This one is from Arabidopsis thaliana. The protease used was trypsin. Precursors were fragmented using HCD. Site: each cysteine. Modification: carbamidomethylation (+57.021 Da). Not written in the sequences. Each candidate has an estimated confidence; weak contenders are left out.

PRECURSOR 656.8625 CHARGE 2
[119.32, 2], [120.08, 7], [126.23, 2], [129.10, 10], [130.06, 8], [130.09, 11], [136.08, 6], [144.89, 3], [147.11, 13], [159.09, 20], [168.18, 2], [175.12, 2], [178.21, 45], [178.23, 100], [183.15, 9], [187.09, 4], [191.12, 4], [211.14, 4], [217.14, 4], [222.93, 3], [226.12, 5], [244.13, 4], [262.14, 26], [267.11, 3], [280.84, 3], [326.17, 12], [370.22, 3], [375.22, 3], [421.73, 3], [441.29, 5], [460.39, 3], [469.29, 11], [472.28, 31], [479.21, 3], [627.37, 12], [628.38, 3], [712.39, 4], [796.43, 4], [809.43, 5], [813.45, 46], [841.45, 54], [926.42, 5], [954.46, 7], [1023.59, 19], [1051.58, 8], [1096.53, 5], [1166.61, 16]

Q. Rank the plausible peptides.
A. RVNVWWPLDK
P(correct): 99%
Lower-ranked matches: nothing close

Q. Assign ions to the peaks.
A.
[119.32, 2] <unassigned>, [120.08, 7] <unassigned>, [126.23, 2] <unassigned>, [129.10, 10] <y1-H2O>, [130.06, 8] <unassigned>, [130.09, 11] <y1-NH3>, [136.08, 6] <unassigned>, [144.89, 3] <unassigned>, [147.11, 13] <y1>, [159.09, 20] <imm W>, [168.18, 2] <unassigned>, [175.12, 2] <unassigned>, [178.21, 45] <unassigned>, [178.23, 100] <unassigned>, [183.15, 9] <unassigned>, [187.09, 4] <unassigned>, [191.12, 4] <unassigned>, [211.14, 4] <unassigned>, [217.14, 4] <unassigned>, [222.93, 3] <unassigned>, [226.12, 5] <unassigned>, [244.13, 4] <y2-H2O>, [262.14, 26] <y2>, [267.11, 3] <unassigned>, [280.84, 3] <unassigned>, [326.17, 12] <int(PLD)>, [370.22, 3] <b3>, [375.22, 3] <y3>, [421.73, 3] <unassigned>, [441.29, 5] <a4>, [460.39, 3] <unassigned>, [469.29, 11] <b4>, [472.28, 31] <y4>, [479.21, 3] <unassigned>, [627.37, 12] <unassigned>, [628.38, 3] <unassigned>, [712.39, 4] <unassigned>, [796.43, 4] <unassigned>, [809.43, 5] <unassigned>, [813.45, 46] <a6>, [841.45, 54] <b6>, [926.42, 5] <unassigned>, [954.46, 7] <unassigned>, [1023.59, 19] <a8>, [1051.58, 8] <b8>, [1096.53, 5] <unassigned>, [1166.61, 16] <b9>

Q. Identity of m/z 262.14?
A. The signal at m/z 262.14 is annotated y2: the last 2 residues (DK), charge 1+.